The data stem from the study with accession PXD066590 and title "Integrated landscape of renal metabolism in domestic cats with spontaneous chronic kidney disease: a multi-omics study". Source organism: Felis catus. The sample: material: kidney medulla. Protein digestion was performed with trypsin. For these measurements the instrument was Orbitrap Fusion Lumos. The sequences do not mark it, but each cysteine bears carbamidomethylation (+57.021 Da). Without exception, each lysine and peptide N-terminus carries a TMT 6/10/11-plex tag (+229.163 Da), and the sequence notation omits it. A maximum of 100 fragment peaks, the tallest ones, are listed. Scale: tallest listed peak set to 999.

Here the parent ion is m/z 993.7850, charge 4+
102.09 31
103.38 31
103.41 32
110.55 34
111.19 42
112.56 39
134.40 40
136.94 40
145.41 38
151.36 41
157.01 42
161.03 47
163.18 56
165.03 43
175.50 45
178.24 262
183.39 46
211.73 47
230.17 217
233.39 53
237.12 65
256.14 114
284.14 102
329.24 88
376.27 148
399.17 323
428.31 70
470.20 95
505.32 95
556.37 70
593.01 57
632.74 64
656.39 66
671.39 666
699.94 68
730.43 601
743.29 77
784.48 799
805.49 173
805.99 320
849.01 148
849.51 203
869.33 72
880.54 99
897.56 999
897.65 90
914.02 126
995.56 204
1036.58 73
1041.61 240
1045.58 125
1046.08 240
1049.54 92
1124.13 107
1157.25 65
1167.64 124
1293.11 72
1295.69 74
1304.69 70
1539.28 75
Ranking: {"VVQDLIPWDAGTDSGVTYESPNKPTIPQEK": "fairly high, 90%"}
Modifications: only the fixed ones; Molecular formula: C170[13C]12H286N39[15N]3O56; Error: -0.7 ppm; Bonds covered: 14 of 29; Source protein: Spondin-1 (SPON1, A0ABI7XIF1); Location: 346-375; Organism: Felis catus
Assignments: 376.27 = y_1 | 505.32 = y_2 | 730.43 = y_4 | 1041.61 = y_7 | 699.94 = y_8^2 | 805.49 = y_10^2 | 849.01 = y_11^2 | 1045.58 = y_14^2 | 329.24 = b_1 | 428.31 = b_2 | 556.37 = b_3 | 671.39 = b_4 | 784.48 = b_5 | 897.56 = b_6 | 1036.58 = y_14-H2O^2 | 880.54 = b_6-NH3 | 256.14 = internal-PW-CO | 284.14 = internal-PW | 399.17 = internal-PWD | 470.20 = internal-PWDA | 656.39 = internal-SPNK | 230.17 = whole tag | 805.99 = y_10^2 isotope | 849.51 = y_11^2 isotope | 1046.08 = y_14^2 isotope